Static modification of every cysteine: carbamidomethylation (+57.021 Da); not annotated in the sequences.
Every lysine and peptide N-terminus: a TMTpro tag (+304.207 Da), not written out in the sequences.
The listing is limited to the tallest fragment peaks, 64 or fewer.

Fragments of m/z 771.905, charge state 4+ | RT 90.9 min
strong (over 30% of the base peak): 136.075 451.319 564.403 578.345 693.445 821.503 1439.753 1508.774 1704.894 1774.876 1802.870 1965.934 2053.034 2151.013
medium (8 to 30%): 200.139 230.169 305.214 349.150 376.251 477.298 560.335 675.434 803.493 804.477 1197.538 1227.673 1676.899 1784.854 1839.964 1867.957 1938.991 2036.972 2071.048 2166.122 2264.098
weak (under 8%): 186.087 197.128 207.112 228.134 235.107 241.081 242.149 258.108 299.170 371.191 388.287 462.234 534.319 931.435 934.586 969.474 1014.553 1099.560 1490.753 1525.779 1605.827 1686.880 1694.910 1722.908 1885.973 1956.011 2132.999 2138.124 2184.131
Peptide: ATTPPNQGRPDS[Phospho]PVYANLQELK
Estimated confidence: confident
Modified residues: phosphorylation on S12
Chemical formula: C120[13C]14H217N32[15N]4O44P
Monoisotopic mass: 3083.5938 Da
Matched intensity: 89%
Source protein: Rho GTPase-activating protein 12 (Arhgap12, A0A8I6AN18)
Residues: 227-248
Residues the ladder does not order: P4-Q7, G8-R9, P10-D11, S12-V14
Peak identities: 1802.870 is b(14), 1508.774 is b(12)-98, 451.319 is y(1), 564.403 is y(2), 693.445 is y(3), 136.075 is imm(Y), 578.345 is b(3), 1704.894 is b(14)-98, 1439.753 is b(11), 2151.013 is b(17), 1774.876 is a(14), 2053.034 is b(17)-98, 1965.934 is b(15), 821.503 is y(4), 1227.673 is b(9), 1867.957 is b(15)-98, 1938.991 is b(16)-98, 2036.972 is b(16), 804.477 is y(4)-17, 2166.122 is b(18)-98, 2264.098 is b(18), 803.493 is y(4)-18, 560.335 is y(7)^2, 675.434 is y(3)-18, 376.251 is b(1), 2071.048 is y(15), 349.150 is internal YAN, 477.298 is b(2), 1784.854 is b(14)-18, 305.214 is whole tag, 200.139 is internal NL-28, 235.107 is internal YA, 186.087 is internal QG, 258.108 is internal QE, 207.112 is internal YA-28, 1605.827 is b(13)-98, 242.149 is internal LQ, 197.128 is internal PV, 371.191 is internal LQE, 2132.999 is b(17)-18, 299.170 is internal ANL, 1014.553 is b(7), 462.234 is internal YANL, 228.134 is internal NL, 934.586 is y(5)

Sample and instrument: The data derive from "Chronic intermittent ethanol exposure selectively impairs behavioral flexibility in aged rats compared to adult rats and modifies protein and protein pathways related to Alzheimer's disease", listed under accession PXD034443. Sample species: Rattus norvegicus. The sample was digested using trypsin. MS/MS acquired on Q Exactive HF.